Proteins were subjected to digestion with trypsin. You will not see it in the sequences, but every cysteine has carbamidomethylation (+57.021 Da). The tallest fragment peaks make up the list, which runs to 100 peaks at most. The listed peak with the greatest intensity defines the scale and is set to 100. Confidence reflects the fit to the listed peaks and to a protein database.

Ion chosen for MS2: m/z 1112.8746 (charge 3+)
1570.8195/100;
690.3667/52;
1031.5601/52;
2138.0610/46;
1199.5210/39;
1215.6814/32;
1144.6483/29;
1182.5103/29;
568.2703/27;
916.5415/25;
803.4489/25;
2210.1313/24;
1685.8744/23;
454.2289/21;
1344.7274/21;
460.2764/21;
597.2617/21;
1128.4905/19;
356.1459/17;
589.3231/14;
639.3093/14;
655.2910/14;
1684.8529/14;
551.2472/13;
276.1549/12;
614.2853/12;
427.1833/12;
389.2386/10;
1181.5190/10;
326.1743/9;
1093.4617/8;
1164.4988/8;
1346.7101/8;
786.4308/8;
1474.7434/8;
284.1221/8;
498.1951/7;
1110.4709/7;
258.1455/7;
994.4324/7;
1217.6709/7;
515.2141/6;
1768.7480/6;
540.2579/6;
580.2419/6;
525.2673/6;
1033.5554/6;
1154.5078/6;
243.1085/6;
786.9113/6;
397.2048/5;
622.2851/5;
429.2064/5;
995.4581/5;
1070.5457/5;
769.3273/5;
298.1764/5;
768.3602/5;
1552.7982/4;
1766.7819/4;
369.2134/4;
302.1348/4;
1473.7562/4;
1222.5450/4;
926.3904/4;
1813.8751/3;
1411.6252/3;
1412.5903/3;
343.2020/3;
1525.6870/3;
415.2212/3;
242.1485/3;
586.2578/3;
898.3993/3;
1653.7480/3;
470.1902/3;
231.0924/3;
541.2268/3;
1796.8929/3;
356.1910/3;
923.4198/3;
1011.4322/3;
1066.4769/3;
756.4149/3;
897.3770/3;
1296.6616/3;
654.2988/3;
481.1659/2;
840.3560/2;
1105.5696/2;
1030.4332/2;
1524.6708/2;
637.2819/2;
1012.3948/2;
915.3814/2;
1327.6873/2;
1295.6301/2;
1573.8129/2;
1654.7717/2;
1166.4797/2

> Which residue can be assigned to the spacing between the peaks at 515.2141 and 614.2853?
The peaks are 99.0712 apart, matching valine (V) with residue mass 99.0684.

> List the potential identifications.
GQSAGNVGDEGGVAPDIQNPEEALDLITEAIEK (0.99)

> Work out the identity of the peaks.
* 242.15 = internal IQ
* 243.11 = internal QN
* 258.15 = y2-H2O
* 276.15 = y2
* 284.12 = internal APD
* 302.13 = internal TEA
* 356.15 = internal PEE
* 356.19 = internal IQN
* 389.24 = y3
* 397.20 = internal APDI
* 415.22 = internal ITEA
* 427.18 = internal PEEA
* 454.23 = internal PDIQ
* 460.28 = y4
* 470.19 = internal NPEE
* 498.20 = b6-NH3
* 515.21 = b6
* 568.27 = internal PDIQN
* 589.32 = y5
* 597.26 = b7-NH3
* 614.29 = b7
* 655.29 = internal PEEALD
* 690.37 = y6
* 786.43 = y7-NH3
* 803.45 = y7
* 897.38 = b10-H2O
* 915.38 = b10
* 916.54 = y8
* 1011.43 = b12-H2O
* 1012.39 = b12-NH3
* 1031.56 = y9
* 1110.47 = b13-H2O
* 1128.49 = b13
* 1144.65 = y10
* 1181.52 = b14-H2O
* 1182.51 = b14-NH3
* 1199.52 = b14
* 1215.68 = y11
* 1327.69 = y12-NH3
* 1344.73 = y12
* 1411.63 = b16
* 1473.76 = y13
* 1524.67 = b17
* 1525.69 = b17 13C
* 1552.80 = y14-H2O
* 1570.82 = y14
* 1684.85 = y15
* 1766.78 = b19
* 2138.06 = y19

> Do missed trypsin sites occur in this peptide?
Zero.

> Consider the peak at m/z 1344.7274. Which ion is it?
The peak at m/z 1344.7274 is the ion y12, which here means the last 12 residues (EALDLITEAIEK), charge 1+.

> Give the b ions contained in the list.
b6, b7, b10, b13, b14, b16, b17 and b19.